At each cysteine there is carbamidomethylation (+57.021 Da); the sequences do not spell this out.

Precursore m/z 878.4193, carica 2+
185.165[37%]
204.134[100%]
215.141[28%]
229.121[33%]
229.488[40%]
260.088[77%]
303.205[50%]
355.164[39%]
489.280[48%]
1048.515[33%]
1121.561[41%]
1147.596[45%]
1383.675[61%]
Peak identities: 204.134 y2 +GK, 303.205 y3 +V, 489.280 y4 +W, 1121.561 y9, 1383.675 y11 +DF, 260.088 b3 +DGS, 355.164 b4-H2O, 229.121 internal ID
Candidates: {"DGSIDFEDFLQWVGK": "90%"}
Mods: none
Molecular formula: C81H114N18O26
Intensity explained: 71%
Bond coverage: 6 of 14
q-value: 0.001
Precursor neutral mass: 1754.824 Da
Order taken from the database: D1-S3, D5-F6, E7-Q11, G14-K15

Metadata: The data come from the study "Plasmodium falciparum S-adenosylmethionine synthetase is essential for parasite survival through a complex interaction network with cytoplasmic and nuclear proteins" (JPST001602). The sample: organism: Plasmodium falciparum; strain: NF54; extract: streptavidin pull-down of biotinylated proteins; method: nanoLC-MS/MS Orbitrap Exploris 480 DDA positive mode. Cleaved with trypsin. Peptide fragmentation: HCD.